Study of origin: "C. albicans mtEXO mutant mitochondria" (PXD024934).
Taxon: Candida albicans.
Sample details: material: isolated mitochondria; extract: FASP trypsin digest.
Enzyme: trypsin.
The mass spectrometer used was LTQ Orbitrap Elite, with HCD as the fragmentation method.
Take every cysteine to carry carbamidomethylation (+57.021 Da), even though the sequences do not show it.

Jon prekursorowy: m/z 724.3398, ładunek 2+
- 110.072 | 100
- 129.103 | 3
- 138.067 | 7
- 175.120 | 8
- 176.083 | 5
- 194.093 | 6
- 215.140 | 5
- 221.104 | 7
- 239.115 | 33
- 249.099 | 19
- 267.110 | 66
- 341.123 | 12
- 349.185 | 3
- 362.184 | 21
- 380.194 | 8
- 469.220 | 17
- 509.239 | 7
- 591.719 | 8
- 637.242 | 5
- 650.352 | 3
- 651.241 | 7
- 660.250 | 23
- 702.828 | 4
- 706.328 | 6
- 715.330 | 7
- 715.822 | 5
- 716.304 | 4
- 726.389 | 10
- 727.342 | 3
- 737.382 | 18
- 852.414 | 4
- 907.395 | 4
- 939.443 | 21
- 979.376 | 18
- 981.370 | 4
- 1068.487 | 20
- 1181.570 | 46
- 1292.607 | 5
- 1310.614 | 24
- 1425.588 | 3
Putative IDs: {"HELESDSSTLSSR": "99%"}
Modified residues: none | Molecular formula: C57H94N18O26 | Calculated monoisotopic mass: 1446.6587 Da | Precursor mass error: +4.4 ppm | Matched intensity: 73% | Cleavages seen: 9 of 12 | From protein: Uncharacterized protein (CAALFM_C304620CA, Q5ANI3) | Taxon: Candida albicans | Observed mass: 1446.665 Da | Stretches of unproven order: S8-L10
Ion assignments: 175.120 y1; 349.185 y3; 650.352 y6; 737.382 y7; 852.414 y8; 939.443 y9; 1068.487 y10; 1181.570 y11; 1310.614 y12; 267.110 b2; 380.194 b3; 509.239 b4; 1292.607 y12-H2O; 249.099 b2-H2O; 362.184 b3-H2O; 239.115 a2; 715.330 precursor-H2O++; 715.822 precursor-NH3++; 215.140 int. TL; 110.072 imm H